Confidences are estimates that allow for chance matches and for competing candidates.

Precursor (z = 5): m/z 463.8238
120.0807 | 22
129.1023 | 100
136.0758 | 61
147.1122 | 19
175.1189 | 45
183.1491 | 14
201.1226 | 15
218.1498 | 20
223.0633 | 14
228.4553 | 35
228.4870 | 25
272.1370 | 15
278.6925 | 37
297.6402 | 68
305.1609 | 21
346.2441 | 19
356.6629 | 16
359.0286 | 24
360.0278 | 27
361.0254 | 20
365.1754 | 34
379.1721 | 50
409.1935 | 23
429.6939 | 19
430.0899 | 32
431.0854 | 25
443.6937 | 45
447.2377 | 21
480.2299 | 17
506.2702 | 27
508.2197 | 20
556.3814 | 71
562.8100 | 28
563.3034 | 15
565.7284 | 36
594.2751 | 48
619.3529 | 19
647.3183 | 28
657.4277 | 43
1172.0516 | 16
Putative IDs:
- RDHANYEEDENGDITPIKAK 99%
PTMs: none
Calculated mass: 2314.0826 Da
Precursor error: +0.0 ppm
Share of listed intensity explained: 57%
Bonds covered: 13 of 19
Protein's organism: Homo sapiens
Precursor neutral mass: 2314.083 Da
Order not fixed by the main ion series: R1-D2, E10-I14, P16-I17
Peak labels:
mz,ion
147.1122,y1
218.1498,y2
346.2441,y3
556.3814,y5
278.6925,y5(2+)
657.4277,y6
272.1370,b2
409.1935,b3
480.2299,b4
594.2751,b5
297.6402,b5(2+)
379.1721,b6(2+)
443.6937,b7(2+)
508.2197,b8(2+)
565.7284,b9(2+)
129.1023,y1-18
201.1226,y2-17
136.0758,immonium Y

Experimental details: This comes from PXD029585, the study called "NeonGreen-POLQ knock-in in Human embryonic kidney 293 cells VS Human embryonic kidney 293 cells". Sample species: Homo sapiens. Experimental condition: strain: HEK-293T; material: nuclear extract; extract: mNeonGreen-Trap immunoprecipitation. Protease for the digest: trypsin. The fragmentation method was HCD, and the measurements were made on Orbitrap Exploris 480.